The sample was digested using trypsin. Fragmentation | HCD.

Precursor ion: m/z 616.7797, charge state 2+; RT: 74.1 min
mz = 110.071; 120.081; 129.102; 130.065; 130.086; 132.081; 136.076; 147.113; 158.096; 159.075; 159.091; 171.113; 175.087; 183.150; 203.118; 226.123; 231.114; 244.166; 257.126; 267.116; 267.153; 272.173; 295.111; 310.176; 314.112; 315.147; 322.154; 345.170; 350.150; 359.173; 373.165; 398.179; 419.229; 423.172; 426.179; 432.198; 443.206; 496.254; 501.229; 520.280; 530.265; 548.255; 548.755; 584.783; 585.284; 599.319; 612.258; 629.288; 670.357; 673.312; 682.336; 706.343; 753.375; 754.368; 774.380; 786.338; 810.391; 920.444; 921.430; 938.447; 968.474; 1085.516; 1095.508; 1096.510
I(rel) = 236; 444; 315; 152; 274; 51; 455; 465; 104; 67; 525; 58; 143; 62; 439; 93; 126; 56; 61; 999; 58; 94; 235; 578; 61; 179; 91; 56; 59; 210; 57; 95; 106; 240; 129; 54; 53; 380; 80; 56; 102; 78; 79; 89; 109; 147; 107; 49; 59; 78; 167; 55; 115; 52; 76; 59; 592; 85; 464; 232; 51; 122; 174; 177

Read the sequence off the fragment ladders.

Converting the precursor at m/z 616.7797 (2+) to neutral mass gives 1231.545 Da.

y-ion ladder, read starting at the C-terminus, from H2O plus a proton (19.018):
y1 147.113: +128.095 = K
y2 310.176: +163.063 = Y
y3 496.254: +186.078 = W
y4 682.336: +186.082 = W
y5 753.375: +71.039 = A
y6 810.391: +57.016 = G
y7 938.447: +128.056 = Q
y8 1085.516: +147.069 = F
Step from the last y ion to MH+: 147.04 = M(+15.99)

b series, read from the N-terminus, starting from a proton (1.007):
b2 295.111: +294.104 = a gap, perhaps F + M(+15.99), or M + Y
b3 423.172: +128.061 = Q

Peptide matched to the spectrum: M(+15.99)FQGAWWYK, computed mass 1231.548 Da.

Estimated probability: 99%
Annotation:
- imm. F, 120.081
- y1-H2O, 129.102
- y1-NH3, 130.086
- imm. Y, 136.076
- y1, 147.113
- imm. W, 159.091
- b2-CH4SO, 231.114
- internal QGA, 257.126
- a2, 267.116
- b2, 295.111
- y2, 310.176
- internal GAW, 315.147
- internal WY-CO, 322.154
- internal WW-CO, 345.170
- internal WY, 350.150
- b3-CH4SO, 359.173
- internal WW, 373.165
- b3, 423.172
- internal QGAW, 443.206
- y3, 496.254
- parent-CH4SO^2, 584.783
- parent-CH4SO^2+i, 585.284
- b6-CH4SO, 673.312
- y4, 682.336
- y5, 753.375
- y6, 810.391
- y7-NH3, 921.430
- y7, 938.447
- y8, 1085.516